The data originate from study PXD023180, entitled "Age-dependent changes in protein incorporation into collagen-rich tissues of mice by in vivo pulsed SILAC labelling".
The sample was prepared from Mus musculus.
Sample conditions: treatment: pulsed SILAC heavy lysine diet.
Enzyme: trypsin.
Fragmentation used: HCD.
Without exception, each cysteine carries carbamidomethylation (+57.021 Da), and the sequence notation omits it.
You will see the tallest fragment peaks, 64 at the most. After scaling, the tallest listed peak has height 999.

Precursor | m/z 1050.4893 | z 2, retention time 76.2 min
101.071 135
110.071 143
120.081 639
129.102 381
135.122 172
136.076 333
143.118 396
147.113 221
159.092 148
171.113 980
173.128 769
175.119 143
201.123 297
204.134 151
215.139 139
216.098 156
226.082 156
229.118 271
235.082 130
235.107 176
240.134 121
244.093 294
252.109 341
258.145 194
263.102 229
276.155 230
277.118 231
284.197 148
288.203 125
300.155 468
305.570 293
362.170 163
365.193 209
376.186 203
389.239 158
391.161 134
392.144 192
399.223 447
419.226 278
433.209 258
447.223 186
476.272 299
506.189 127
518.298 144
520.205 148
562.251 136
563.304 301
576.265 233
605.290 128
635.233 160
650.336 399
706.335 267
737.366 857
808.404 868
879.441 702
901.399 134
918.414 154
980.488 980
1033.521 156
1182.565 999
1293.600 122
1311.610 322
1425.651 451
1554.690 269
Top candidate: VALDFENEMATAASSSSLEK [99%]
Modifications: none
Elemental formula: C88H142N22O35S
Theoretical neutral mass: 2098.9729 Da
Intensity explained: 77%
Cleavages seen: 17 of 19
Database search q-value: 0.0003
Observed mass: 2098.964 Da
Annotation: [(147.113, "y1"), (276.155, "y2"), (389.239, "y3"), (476.272, "y4"), (563.304, "y5"), (650.336, "y6"), (737.366, "y7"), (808.404, "y8"), (879.441, "y9"), (980.488, "y10"), (1182.565, "y12"), (1311.610, "y13"), (1425.651, "y14"), (1554.690, "y15"), (171.113, "b2"), (284.197, "b3"), (399.223, "b4"), (918.414, "b8"), (129.102, "y1-H2O"), (258.145, "y2-H2O"), (1033.521, "y11-H2O"), (1293.600, "y13-H2O"), (901.399, "b8-NH3"), (143.118, "a2"), (173.128, "internal SL-CO"), (201.123, "internal SL"), (216.098, "internal EN-CO"), (226.082, "internal EN-H2O"), (229.118, "internal LD"), (235.107, "internal DF-CO"), (244.093, "internal EN"), (263.102, "internal DF"), (277.118, "internal FE"), (300.155, "internal ALD"), (376.186, "internal LDF"), (391.161, "internal FEN"), (392.144, "internal DFE"), (447.223, "internal ALDF"), (506.189, "internal DFEN"), (520.205, "internal FENE"), (120.081, "Imm-F")]